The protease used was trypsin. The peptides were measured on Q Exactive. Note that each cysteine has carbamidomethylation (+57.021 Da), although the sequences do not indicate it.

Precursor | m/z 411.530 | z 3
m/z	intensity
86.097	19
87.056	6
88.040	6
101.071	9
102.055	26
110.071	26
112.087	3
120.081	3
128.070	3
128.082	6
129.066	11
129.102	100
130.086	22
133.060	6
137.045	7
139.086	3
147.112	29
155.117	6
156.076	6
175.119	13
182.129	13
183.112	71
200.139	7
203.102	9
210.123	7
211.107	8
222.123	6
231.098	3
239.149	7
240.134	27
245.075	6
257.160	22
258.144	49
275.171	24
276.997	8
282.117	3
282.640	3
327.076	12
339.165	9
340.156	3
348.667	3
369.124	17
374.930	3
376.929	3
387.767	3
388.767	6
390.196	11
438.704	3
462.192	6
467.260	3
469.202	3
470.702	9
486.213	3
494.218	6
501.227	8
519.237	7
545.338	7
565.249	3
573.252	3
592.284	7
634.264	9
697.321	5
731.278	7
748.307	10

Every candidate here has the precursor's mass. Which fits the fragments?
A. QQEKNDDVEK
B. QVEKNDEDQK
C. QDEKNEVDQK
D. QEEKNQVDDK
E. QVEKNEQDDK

(B)
Totals of matched b and y ions: 1 for A, 7 for B, 4 for C, 1 for D and 4 for E.

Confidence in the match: 0.99
Fragment ions:
m/z 147.112: y1 +K
m/z 275.171: y2 +Q
m/z 390.196: y3 +D
m/z 519.237: y4 +E
m/z 634.264: y5 +D
m/z 748.307: y6 +N
m/z 438.704: y7^2+ +K
m/z 129.102: y1-18
m/z 130.086: y1-17
m/z 257.160: y2-18
m/z 258.144: y2-17
m/z 501.227: y4-18
m/z 731.278: y6-17
m/z 494.218: y8-18^2+
m/z 210.123: b2-18
m/z 211.107: b2-17
m/z 339.165: b3-18
m/z 467.260: b4-18
m/z 348.667: b6-18^2+
m/z 470.702: b8-18^2+
m/z 101.071: a1
m/z 200.139: a2
m/z 87.056: Imm-N
m/z 88.040: Imm-D
m/z 102.055: Imm-E